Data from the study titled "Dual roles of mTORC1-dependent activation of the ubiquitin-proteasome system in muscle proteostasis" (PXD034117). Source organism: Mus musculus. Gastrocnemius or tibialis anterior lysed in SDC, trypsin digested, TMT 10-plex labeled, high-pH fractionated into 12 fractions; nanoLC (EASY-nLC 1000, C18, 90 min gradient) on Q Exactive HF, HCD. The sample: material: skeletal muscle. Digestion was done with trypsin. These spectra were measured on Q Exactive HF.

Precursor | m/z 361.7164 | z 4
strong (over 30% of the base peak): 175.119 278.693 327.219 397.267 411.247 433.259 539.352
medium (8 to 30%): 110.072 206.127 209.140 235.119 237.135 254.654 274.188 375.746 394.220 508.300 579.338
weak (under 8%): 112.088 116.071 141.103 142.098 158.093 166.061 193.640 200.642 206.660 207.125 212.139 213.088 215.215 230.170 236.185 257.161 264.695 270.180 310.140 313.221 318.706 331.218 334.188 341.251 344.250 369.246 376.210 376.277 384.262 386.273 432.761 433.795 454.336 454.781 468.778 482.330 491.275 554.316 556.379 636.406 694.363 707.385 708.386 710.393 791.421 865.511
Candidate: (tmt)-RLGPPDAPHVR (confidence 0.99)
Modified residues: a TMT 6/10/11-plex tag on the N-terminus
Chemical formula: C61[13C]4H107N20[15N]O16
Theoretical neutral mass: 1442.8309 Da
Precursor mass error: +3.9 ppm
Bond coverage: 9 of 10
Observed mass: 1442.836 Da
Residues the ladder does not order: L2-G3
Assigned peaks: 110.072 [Imm-H]; 112.088 [Imm-R-NH3]; 158.093 [y1-NH3]; 175.119 [y1]; 193.640 [b1(2+)]; 206.127 [y3(2+)]; 207.125 [int(PH-CO)]; 209.140 [int(HV-CO)]; 213.088 [int(PD)]; 230.170 [intact tag]; 235.119 [int(PH)]; 237.135 [int(HV)]; 254.654 [y4(2+)]; 257.161 [y2-NH3]; 270.180 [b3-NH3(2+)]; 274.188 [y2]; 278.693 [b3(2+)]; 310.140 [int(PPD)]; 318.706 [b4-NH3(2+)]; 327.219 [b4(2+)]; 334.188 [int(PHV)]; 375.746 [b5(2+)]; 386.273 [b1]; 394.220 [y3-NH3]; 411.247 [y3]; 433.259 [b6(2+)]; 468.778 [b7(2+)]; 482.330 [b2-NH3]; 491.275 [y4-NH3]; 508.300 [y4]; 539.352 [b3-NH3]; 556.379 [b3]; 579.338 [y5]; 636.406 [b4-NH3]; 694.363 [y6]; 791.421 [y7]; 865.511 [b6]